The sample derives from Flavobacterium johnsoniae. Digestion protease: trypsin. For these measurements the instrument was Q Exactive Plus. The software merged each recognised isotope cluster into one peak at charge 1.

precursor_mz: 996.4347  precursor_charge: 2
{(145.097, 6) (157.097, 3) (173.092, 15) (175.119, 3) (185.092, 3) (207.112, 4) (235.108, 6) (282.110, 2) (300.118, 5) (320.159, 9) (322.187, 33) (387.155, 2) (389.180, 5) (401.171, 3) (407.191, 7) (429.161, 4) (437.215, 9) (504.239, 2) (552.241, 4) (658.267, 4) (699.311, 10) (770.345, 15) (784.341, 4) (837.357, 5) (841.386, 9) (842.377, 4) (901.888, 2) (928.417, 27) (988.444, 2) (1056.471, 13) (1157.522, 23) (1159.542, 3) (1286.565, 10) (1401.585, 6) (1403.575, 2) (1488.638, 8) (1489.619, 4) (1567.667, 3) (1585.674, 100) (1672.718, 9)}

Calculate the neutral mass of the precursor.
The neutral mass is 1990.855 Da, from (m/z − 1.00728) × 2.

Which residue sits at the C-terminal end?
R, that is, arginine.

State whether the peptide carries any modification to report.
No modifications to list.

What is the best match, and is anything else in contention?
TAFSPSDETQSAAFDDFR, 99%

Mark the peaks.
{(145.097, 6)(a2) (157.097, 3)(internal SP-CO) (173.092, 15)(b2) (175.119, 3)(y1) (185.092, 3)(internal SP) (207.112, 4)(internal FS-CO) (235.108, 6)(internal FS) (282.110, 2)(internal PSD-H2O) (300.118, 5)(internal PSD) (320.159, 9)(b3) (322.187, 33)(y2) (387.155, 2)(n/a) (389.180, 5)(b4-H2O) (401.171, 3)(n/a) (407.191, 7)(b4) (429.161, 4)(internal PSDE) (437.215, 9)(y3) (504.239, 2)(b5) (552.241, 4)(y4) (658.267, 4)(internal PSDETQ) (699.311, 10)(y5) (770.345, 15)(y6) (784.341, 4)(y14-H2O++) (837.357, 5)(n/a) (841.386, 9)(y7) (842.377, 4)(n/a) (901.888, 2)(y16-NH3++) (928.417, 27)(y8) (988.444, 2)(n/a) (1056.471, 13)(y9) (1157.522, 23)(y10) (1159.542, 3)(n/a) (1286.565, 10)(y11) (1401.585, 6)(y12) (1403.575, 2)(n/a) (1488.638, 8)(y13) (1489.619, 4)(n/a) (1567.667, 3)(y14-H2O) (1585.674, 100)(y14) (1672.718, 9)(y15)}

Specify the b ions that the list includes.
b2, b3, b4 and b5.